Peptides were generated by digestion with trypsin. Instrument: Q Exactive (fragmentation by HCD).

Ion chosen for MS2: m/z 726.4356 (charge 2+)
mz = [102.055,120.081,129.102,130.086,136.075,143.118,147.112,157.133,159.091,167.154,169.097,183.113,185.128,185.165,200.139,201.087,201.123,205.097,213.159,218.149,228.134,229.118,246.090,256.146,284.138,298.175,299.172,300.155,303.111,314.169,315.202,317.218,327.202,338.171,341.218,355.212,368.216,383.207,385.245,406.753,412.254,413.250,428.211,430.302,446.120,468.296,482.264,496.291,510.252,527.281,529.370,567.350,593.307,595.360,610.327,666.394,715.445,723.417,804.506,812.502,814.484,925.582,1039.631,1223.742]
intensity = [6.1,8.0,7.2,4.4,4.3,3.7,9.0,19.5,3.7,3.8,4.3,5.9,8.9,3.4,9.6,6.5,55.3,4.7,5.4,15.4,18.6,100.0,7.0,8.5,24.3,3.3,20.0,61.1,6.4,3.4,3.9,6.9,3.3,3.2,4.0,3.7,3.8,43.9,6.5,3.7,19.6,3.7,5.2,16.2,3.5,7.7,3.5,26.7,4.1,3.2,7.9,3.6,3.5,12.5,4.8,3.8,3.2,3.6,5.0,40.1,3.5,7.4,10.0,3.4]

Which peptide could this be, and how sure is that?
#1 VEAINLPWVLVAK (confidence 99%)

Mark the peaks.
  102.055 E immonium
  129.102 y1-H2O
  130.086 y1-NH3
  147.112 y1
  157.133 internal AI-CO
  159.091 W immonium
  185.128 internal AI
  185.165 internal VL-CO
  200.139 y2-H2O
  201.087 internal EA
  201.123 a2
  213.159 internal VL
  218.149 y2
  228.134 internal IN
  229.118 b2
  256.146 internal PW-CO
  284.138 internal PW
  299.172 internal AIN
  300.155 b3
  314.169 internal EAI
  317.218 y3
  341.218 internal INL
  383.207 internal PWV
  406.753 y7 2+
  412.254 internal AINL
  428.211 internal EAIN
  430.302 y4
  496.291 internal LPWV
  510.252 b5-NH3
  527.281 b5
  529.370 y5
  595.360 internal PWVLV
  666.394 internal PWVLVA
  715.445 y6
  812.502 y7
  925.582 y8
  1039.631 y9
  1223.742 y11

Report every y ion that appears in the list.
y1, y2, y3, y4, y5, y6, y7, y8, y9 and y11.

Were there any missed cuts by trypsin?
None were missed.

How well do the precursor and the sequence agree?
From the calculated m/z, 726.4347, an error of +1.3 ppm follows.